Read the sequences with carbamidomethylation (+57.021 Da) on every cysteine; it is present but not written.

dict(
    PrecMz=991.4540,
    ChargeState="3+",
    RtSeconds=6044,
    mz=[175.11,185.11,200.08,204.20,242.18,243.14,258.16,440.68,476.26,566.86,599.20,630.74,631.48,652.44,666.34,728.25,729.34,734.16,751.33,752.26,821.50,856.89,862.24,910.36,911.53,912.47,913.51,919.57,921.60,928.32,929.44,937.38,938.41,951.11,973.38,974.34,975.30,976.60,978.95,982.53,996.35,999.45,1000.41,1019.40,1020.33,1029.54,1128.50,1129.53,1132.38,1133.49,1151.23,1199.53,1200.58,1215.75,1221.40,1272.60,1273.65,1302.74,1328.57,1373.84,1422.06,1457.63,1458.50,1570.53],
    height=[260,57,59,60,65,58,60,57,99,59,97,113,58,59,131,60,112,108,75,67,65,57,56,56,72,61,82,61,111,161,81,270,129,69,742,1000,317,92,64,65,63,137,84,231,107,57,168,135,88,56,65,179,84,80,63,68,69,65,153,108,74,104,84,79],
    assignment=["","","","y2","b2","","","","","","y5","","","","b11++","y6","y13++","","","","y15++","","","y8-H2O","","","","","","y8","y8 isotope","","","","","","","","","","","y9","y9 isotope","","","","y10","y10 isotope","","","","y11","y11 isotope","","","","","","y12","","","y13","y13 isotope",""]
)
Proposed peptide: QLEAEKM(ox)ELQS(fo)ALEEAEASLEHEEGK (0.40); alternatively (fo)-QLEAEKM(ox)ELQSALEEAEASLEHEEGK (0.25); alternatively QLEAEK(fo)M(ox)ELQSALEEAEASLEHEEGK (0.25)
From protein: Myosin-7 (MYH7, P12883) | Residues: 1532-1557 | Species: Homo sapiens | Measured neutral mass: 2971.340 Da

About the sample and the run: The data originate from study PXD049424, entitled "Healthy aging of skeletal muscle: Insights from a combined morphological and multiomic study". The sample material stems from Homo sapiens. Experimental condition: material: skeletal muscle biopsy; clinical group: healthy (no neuromuscular disorder); extract: whole tissue protein lysate, tryptic digest. The peptides result from digestion with trypsin. MS/MS on Orbitrap Fusion Lumos, fragmentation by HCD. MS2 resolution: low (0.5 m/z tolerance).